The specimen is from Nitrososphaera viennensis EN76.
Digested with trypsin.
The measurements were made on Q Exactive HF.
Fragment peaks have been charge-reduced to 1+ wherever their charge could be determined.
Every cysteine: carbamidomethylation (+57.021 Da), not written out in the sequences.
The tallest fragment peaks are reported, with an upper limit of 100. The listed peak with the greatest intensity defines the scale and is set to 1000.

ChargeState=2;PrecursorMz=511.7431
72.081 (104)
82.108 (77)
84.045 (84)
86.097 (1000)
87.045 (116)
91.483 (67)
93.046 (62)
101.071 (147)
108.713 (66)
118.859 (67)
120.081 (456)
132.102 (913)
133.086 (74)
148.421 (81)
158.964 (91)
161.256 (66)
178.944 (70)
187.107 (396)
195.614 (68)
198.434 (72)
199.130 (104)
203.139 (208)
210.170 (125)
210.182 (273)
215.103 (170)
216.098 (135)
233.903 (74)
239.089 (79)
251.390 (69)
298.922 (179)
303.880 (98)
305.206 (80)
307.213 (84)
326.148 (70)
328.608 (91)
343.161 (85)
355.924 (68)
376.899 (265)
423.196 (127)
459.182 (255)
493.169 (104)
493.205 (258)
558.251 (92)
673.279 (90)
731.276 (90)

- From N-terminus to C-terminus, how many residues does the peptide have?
  Length: 9 residues.

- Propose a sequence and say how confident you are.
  {"DVQNTDFAL": "99%"}

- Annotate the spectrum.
  immonium V = 72.081, immonium Q-NH3 = 84.045, immonium L/I = 86.097, immonium Q = 101.071, immonium F = 120.081, y1 = 132.102, a2 = 187.107, y2 = 203.139, b2 = 215.103, int(NT) = 216.098, b3 = 343.161, int(QNTD) = 459.182, b5 = 558.251, b6 = 673.279

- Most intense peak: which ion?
  At m/z 86.097 the ion is immonium L/I, which denotes the immonium ion of leucine or isoleucine.